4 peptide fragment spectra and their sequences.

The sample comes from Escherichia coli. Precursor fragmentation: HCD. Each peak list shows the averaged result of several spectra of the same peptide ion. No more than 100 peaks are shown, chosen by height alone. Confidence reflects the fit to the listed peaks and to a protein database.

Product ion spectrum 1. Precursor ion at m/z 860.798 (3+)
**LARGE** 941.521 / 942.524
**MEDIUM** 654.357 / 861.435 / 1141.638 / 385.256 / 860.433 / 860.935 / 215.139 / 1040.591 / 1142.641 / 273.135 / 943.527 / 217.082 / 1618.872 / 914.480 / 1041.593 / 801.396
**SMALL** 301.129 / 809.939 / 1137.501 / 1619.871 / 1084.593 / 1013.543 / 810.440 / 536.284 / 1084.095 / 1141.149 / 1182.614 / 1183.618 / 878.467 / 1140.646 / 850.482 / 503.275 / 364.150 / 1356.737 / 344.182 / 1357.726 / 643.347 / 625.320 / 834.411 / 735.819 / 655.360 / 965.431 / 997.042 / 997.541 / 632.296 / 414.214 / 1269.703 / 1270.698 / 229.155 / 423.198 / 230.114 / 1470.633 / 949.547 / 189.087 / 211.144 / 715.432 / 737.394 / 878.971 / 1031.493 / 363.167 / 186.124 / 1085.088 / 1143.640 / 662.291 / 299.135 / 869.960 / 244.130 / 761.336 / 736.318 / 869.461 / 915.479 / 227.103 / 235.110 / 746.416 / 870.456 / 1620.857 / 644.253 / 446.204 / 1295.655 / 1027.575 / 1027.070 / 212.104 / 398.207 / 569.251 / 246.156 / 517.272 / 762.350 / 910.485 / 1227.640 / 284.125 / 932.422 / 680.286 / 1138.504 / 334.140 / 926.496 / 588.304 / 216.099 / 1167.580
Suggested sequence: NWLNALLHPLIQQETQHQIQR 90%
Calculated monoisotopic mass: 2579.3721 Da
Peak identities:
* 273.135 = a2
* 301.129 = b2
* 414.214 = b3
* 809.939 = y13++
* 810.440 = y13++ M+1
* 869.461 = y14-H2O++
* 869.960 = y14-H2O++ M+1
* 870.456 = y14-H2O++ M+2
* 878.467 = y14++
* 878.971 = y14++ M+1
* 910.485 = y7
* 926.496 = y15-NH3++
* 1027.070 = y17++
* 1027.575 = y17++ M+1
* 1084.095 = y18++
* 1084.593 = y18++ M+1
* 1085.088 = y18++ M+2
* 1140.646 = y19++
* 1141.149 = y19++ M+1
* 1167.580 = y9
* 1295.655 = y10
* 1618.872 = y13
* 1619.871 = y13 M+1
* 1620.857 = y13 M+2

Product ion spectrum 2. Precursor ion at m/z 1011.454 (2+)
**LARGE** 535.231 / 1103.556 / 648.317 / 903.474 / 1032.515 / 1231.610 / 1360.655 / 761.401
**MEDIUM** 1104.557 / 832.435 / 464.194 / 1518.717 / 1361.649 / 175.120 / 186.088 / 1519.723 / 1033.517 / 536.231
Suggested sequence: NATGC[+57.0215]SAEQAEAALIAC[+57.0215]ER 99%
Calculated monoisotopic mass: 2020.8942 Da
Peak identities:
* 175.120 = y1
* 186.088 = b2
* 464.194 = y3
* 535.231 = y4
* 536.231 = y4 M+1
* 648.317 = y5
* 761.401 = y6
* 832.435 = y7
* 903.474 = y8
* 1032.515 = y9
* 1033.517 = y9 M+1
* 1103.556 = y10
* 1104.557 = y10 M+1
* 1231.610 = y11
* 1360.655 = y12
* 1361.649 = y12 M+1
* 1518.717 = y14
* 1519.723 = y14 M+1

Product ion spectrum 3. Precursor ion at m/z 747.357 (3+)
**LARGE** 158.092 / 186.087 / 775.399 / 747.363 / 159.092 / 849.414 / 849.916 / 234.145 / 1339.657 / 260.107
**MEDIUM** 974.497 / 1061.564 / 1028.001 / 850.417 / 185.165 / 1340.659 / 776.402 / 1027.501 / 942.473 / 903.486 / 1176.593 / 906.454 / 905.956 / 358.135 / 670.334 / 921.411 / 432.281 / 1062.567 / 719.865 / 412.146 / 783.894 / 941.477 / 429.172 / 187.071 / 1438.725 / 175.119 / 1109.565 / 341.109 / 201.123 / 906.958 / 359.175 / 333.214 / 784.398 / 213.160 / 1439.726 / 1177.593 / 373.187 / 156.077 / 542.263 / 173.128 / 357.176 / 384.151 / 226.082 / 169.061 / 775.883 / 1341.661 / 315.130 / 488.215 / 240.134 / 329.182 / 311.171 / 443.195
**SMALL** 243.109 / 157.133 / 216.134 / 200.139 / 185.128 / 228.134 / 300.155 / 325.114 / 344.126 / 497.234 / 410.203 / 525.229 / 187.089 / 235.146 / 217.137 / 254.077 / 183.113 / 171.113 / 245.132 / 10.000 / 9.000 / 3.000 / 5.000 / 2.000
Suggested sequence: N[+0.9840]AGDAIMQVYDGTKPMDVVSK 99%
Calculated monoisotopic mass: 2239.0501 Da
Peak identities:
* 157.133 = internal-AI-CO
* 169.061 = b2-H2O
* 185.128 = internal-AI
* 187.071 = b2
* 200.139 = internal-QV-CO
* 216.134 = y2-H2O
* 217.137 = internal-IM-CO
* 226.082 = b3-H2O
* 228.134 = internal-QV
* 234.145 = y2
* 235.146 = y2 M+1
* 245.132 = internal-IM
* 260.107 = internal-MQ
* 300.155 = internal-DAI
* 315.130 = internal-AGDA
* 333.214 = y3
* 341.109 = b4-H2O
* 344.126 = internal-PMD
* 357.176 = internal-GDAI
* 359.175 = internal-MQV
* 373.187 = internal-IMQ
* 412.146 = b5-H2O
* 432.281 = y4
* 443.195 = internal-PMDV
* 525.229 = b6-H2O
* 542.263 = internal-PMDVV
* 670.334 = y12++
* 719.865 = y13++
* 747.363 = parent+++
* 775.399 = y7
* 776.402 = y7 M+1
* 783.894 = y14++
* 784.398 = y14++ M+1
* 849.414 = y15++
* 849.916 = y15++ M+1
* 850.417 = y15++ M+2
* 905.956 = y16++
* 906.454 = y16++ M+1
* 906.958 = y16++ M+2
* 941.477 = y17++
* 1027.501 = y19++
* 1028.001 = y19++ M+1
* 1061.564 = y10
* 1062.567 = y10 M+1
* 1176.593 = y11
* 1177.593 = y11 M+1
* 1339.657 = y12
* 1340.659 = y12 M+1
* 1341.661 = y12 M+2
* 1438.725 = y13
* 1439.726 = y13 M+1

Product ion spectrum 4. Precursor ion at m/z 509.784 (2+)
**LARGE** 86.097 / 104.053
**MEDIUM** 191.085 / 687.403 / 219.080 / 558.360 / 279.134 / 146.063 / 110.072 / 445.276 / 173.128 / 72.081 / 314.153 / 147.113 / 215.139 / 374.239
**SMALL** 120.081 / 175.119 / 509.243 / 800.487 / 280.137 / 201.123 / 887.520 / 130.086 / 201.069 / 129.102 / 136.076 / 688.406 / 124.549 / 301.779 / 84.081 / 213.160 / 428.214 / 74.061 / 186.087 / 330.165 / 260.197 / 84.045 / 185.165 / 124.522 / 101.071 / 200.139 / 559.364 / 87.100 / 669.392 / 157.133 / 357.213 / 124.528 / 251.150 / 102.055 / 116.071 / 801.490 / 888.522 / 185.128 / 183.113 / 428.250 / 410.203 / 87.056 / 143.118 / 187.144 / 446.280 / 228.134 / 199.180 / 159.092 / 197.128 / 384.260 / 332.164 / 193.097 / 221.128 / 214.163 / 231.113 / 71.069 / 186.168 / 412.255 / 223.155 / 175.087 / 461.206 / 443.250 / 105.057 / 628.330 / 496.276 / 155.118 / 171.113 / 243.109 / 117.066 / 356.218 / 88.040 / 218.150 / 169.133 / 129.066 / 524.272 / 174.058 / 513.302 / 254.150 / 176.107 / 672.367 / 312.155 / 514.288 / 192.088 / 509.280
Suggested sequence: MSIEIANIK 99%
Calculated monoisotopic mass: 1017.5529 Da
Peak identities:
* 84.045 = imm E-H2O
* 84.081 = imm K-NH3
* 86.097 = imm L/I
* 87.056 = imm N
* 87.100 = imm L/I M+1
* 102.055 = imm E
* 104.053 = imm M
* 105.057 = imm M M+1
* 129.102 = y1-H2O
* 130.086 = y1-NH3
* 147.113 = y1
* 157.133 = internal-IA-CO
* 173.128 = internal-SI-CO
* 183.113 = internal-SI-H2O
* 185.128 = internal-IA
* 186.087 = internal-AN
* 191.085 = a2
* 192.088 = a2 M+1
* 200.139 = internal-NI-CO
* 201.069 = b2-H2O
* 201.123 = internal-SI
* 219.080 = b2
* 228.134 = internal-NI
* 260.197 = y2
* 312.155 = internal-SIE-H2O
* 314.153 = b3-H2O
* 330.165 = internal-SIE
* 332.164 = b3
* 356.218 = internal-IEI
* 357.213 = y3-NH3
* 374.239 = y3
* 412.255 = internal-IANI
* 428.214 = internal-EIAN
* 428.250 = y4-NH3
* 443.250 = internal-SIEI
* 445.276 = y4
* 446.280 = y4 M+1
* 461.206 = b4
* 558.360 = y5
* 559.364 = y5 M+1
* 669.392 = y6-H2O
* 687.403 = y6
* 688.406 = y6 M+1
* 800.487 = y7
* 801.490 = y7 M+1
* 887.520 = y8
* 888.522 = y8 M+1